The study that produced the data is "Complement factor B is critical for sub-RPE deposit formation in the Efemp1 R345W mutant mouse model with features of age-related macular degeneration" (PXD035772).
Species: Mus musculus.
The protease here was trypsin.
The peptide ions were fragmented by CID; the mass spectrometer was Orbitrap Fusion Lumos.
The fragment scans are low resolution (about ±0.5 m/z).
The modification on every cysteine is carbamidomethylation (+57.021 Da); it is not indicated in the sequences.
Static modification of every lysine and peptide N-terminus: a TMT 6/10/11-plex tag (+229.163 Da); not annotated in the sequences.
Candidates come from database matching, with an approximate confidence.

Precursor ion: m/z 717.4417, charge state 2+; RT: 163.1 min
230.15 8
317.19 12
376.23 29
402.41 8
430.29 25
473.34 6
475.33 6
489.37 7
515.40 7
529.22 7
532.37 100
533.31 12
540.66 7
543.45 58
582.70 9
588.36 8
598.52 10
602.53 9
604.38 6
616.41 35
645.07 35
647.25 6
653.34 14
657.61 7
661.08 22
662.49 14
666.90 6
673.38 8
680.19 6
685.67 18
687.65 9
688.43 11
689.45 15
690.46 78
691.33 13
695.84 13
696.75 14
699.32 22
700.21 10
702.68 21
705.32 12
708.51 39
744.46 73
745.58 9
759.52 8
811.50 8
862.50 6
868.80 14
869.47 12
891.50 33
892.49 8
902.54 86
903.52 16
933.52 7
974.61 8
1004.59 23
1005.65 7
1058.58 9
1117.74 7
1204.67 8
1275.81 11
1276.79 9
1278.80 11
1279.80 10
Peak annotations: 376.23 y1, 475.33 y2, 532.37 y3, 744.46 y5, 891.50 y6, 1004.59 y7, 1117.74 y8, 317.19 b1, 430.29 b2, 543.45 b3, 690.46 b4, 902.54 b6, 1058.58 b8, 673.38 b4-NH3, 402.41 a2, 662.49 a4, 759.52 a5, 708.51 p-H2O^2, 533.31 y3 M+1, 691.33 b4 M+1, 745.58 y5 M+1, 892.49 y6 M+1, 903.52 b6 M+1, 1005.65 y7 M+1
Suggested sequence: SILFPN(deam)GVK (secure, 99%)
Modified residues: deamidation on N6 | Elemental formula: C62[13C]8H114N12[15N]2O17 | Monoisotopic mass: 1432.8695 Da | Mass error: -0.5 ppm | Explained intensity: 59% | Cleavages seen: 7 of 8 | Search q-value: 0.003 | Neutral mass: 1432.869 Da | Residues whose order the peaks leave open: P5-N6